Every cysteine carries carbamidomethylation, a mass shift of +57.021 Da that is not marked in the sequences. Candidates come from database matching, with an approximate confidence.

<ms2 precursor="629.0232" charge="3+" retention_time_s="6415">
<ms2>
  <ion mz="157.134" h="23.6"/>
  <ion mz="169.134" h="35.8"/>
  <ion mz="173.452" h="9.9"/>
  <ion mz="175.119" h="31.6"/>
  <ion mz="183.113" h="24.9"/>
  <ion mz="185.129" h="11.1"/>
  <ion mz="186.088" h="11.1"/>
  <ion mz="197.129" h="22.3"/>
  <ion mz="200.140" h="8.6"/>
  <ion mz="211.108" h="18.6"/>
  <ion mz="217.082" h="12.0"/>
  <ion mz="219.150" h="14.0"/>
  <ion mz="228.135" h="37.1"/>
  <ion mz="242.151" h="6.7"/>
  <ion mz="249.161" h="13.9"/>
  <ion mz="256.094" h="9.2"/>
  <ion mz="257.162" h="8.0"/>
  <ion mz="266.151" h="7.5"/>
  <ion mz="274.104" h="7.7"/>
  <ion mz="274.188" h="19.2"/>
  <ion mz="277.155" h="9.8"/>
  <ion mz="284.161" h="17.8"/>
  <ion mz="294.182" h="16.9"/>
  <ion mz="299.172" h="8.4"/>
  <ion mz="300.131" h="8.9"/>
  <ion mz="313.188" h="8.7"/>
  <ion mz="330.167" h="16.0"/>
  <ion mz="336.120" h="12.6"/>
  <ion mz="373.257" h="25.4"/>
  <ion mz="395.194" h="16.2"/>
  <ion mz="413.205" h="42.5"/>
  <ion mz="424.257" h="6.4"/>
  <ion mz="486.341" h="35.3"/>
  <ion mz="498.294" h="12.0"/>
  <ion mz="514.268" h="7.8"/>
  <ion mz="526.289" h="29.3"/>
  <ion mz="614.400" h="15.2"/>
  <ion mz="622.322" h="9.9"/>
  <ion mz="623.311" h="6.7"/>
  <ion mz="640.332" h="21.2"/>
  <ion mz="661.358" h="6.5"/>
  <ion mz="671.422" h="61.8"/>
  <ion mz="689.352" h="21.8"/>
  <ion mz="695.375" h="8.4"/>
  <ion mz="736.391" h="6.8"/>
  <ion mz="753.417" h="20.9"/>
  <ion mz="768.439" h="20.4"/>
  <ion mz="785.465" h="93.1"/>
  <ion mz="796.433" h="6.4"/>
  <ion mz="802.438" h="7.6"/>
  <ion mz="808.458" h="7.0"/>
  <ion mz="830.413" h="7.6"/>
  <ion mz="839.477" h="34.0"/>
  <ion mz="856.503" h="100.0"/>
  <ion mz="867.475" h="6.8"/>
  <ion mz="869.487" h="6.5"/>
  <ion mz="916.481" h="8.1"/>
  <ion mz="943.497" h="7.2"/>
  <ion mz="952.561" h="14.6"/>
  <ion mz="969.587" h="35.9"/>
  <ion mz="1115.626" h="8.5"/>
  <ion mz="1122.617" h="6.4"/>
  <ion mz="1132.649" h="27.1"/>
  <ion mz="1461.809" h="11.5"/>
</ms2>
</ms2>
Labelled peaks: y1 +R (175.119) | y2 +V (274.188) | y3 +V (373.257) | y4 +L (486.341) | y5 +Q (614.400) | y6 +G (671.422) | y7 +N (785.465) | y8 +A (856.503) | y9 +L (969.587) | y10 +Y (1132.649) | y13 +SEI (1461.809) | b2 +LN (228.135) | b4 +PV (424.257) | b6 +SE (640.332) | b7 +I (753.417) | b8 +Y (916.481) | y2-NH3 (257.162) | y7-NH3 (768.439) | y8-NH3 (839.477) | y9-NH3 (952.561) | y10-NH3 (1115.626) | b2-NH3 (211.108) | b6-H2O (622.322) | b6-NH3 (623.311) | b7-NH3 (736.391) | a2 (200.140) | int. LA-CO (157.134) | int. PV-CO (169.134) | int. LA (185.129) | int. AN (186.088) | int. PV (197.129) | int. SE (217.082) | int. QL (242.151) | int. IY-CO (249.161) | int. PVS-H2O (266.151) | int. IY (277.155) | int. PVS (284.161) | int. LAN (299.172) | int. NGQ (300.131) | int. SEI (330.167) | int. PVSE (413.205) | int. PVSEI (526.289) | int. PVSEIY (689.352)
Peptide matches:
  LNPVSEIYLANGQLVVR, 99%
Elemental formula: C85H141N23O25; Calculated mass: 1884.0469 Da; Explained intensity: 82%; Bonds covered: 13 of 16; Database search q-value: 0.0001; Source protein: MORN repeat protein (HMPREF0397_1393, D5RDV8); Position in protein: 102-118; Organism: Fusobacterium nucleatum; Measured neutral mass: 1884.048 Da

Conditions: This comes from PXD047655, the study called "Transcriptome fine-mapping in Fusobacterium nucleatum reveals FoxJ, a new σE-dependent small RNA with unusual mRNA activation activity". Sample origin: Fusobacterium nucleatum subsp. nucleatum ATCC 23726. Conditions of this sample: strain: ATCC 23726; material: cells; genome: NZ_CP028109.1. Protease: trypsin. The spectra come from Orbitrap Fusion, and fragmentation was by HCD.